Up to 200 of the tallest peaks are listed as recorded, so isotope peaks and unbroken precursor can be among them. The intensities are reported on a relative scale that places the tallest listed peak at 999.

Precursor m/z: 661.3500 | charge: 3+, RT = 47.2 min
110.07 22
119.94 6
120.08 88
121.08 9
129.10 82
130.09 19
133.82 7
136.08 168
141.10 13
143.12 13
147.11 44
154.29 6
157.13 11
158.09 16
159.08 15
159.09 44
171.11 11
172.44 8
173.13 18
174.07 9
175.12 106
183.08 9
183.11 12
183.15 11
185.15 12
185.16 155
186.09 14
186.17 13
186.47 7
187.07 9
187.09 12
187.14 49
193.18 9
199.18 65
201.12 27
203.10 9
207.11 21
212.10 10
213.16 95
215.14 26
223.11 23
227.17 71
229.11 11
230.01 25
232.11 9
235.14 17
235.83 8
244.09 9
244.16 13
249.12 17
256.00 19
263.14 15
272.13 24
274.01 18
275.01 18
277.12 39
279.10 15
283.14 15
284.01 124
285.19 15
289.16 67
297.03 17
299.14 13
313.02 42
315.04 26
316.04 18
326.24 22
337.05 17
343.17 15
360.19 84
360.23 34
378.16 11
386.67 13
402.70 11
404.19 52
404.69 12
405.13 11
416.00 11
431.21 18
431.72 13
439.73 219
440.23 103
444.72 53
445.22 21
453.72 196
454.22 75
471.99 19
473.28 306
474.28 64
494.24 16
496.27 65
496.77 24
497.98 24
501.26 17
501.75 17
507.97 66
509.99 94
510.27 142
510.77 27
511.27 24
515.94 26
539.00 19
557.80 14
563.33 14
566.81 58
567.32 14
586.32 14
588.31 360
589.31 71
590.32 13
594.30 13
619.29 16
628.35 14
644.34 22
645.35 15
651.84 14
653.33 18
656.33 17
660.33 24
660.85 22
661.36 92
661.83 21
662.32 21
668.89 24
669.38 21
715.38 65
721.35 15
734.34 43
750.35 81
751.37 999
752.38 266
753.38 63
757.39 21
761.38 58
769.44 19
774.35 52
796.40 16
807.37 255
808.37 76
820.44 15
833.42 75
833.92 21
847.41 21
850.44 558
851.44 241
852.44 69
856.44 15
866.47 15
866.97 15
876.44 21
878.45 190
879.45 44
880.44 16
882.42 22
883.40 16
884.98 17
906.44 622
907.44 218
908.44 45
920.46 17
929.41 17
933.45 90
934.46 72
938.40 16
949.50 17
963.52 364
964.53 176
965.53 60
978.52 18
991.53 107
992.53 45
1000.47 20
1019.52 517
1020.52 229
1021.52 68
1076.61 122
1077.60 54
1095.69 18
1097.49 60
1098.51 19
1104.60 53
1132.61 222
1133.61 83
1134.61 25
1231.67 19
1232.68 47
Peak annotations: 751.37 is y6; 906.44 is b9; 850.44 is y7; 1019.52 is b10; 963.52 is y8; 588.31 is y5; 473.28 is y4; 752.38 is y6 13C; 807.37 is b8; 851.44 is y7 13C; 1020.52 is b10 13C; 1132.61 is b11; 907.44 is b9 13C; 453.72 is b9^2; 878.45 is a9; 964.53 is y8 13C; 136.08 is Y immonium; 185.16 is internal VI-28; 510.27 is b10^2; 1076.61 is y9; 991.53 is prec^2; 175.12 is y1; 213.16 is internal VI; 1133.61 is b11 13C; 750.35 is b7; 808.37 is b8 13C; 454.22 is b9^2 13C; 833.42 is y7-17; 227.17 is internal IL; 589.31 is y5 13C; 852.44 is y7 13C2; 1021.52 is b10 13C2; 289.16 is y2; 199.18 is internal IL-28; 474.28 is y4 13C; 753.38 is y6 13C2; 965.53 is y8 13C2; 566.81 is b11^2; 444.72 is b9-18^2; 404.19 is b8^2; 908.44 is b9 13C2; 879.45 is a9 13C; 734.34 is y6-17; 510.77 is b10^2 13C; 1134.61 is b11 13C2; 272.13 is y2-17; 223.11 is a2; 326.24 is internal VIL; 445.22 is b9-18^2 13C; 1231.67 is b12; 501.75 is b10-17^2; 235.14 is internal VY-28; 501.26 is b10-18^2; 158.09 is y1-17; 494.24 is b4; 279.10 is internal YD; 866.47 is y16^2; 263.14 is internal VY; 866.97 is y16^2 13C; 343.17 is y3-17; 186.09 is internal QG; 557.80 is b11-18^2; 186.17 is internal VI-28 13C; 590.32 is y5 13C2; 404.69 is b8^2 13C; 378.16 is internal VYD
Best match: SYSRGAQGVILVYDIANR (99%)
PTMs: none
Intensity explained: 71%
Bonds covered: 12 of 17
Residues the ladder does not order: S1-Y2, S3-R4, G5-Q7, I15-A16

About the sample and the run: The sample was prepared from Homo sapiens. The protease used was trypsin. Peptides were fragmented with HCD.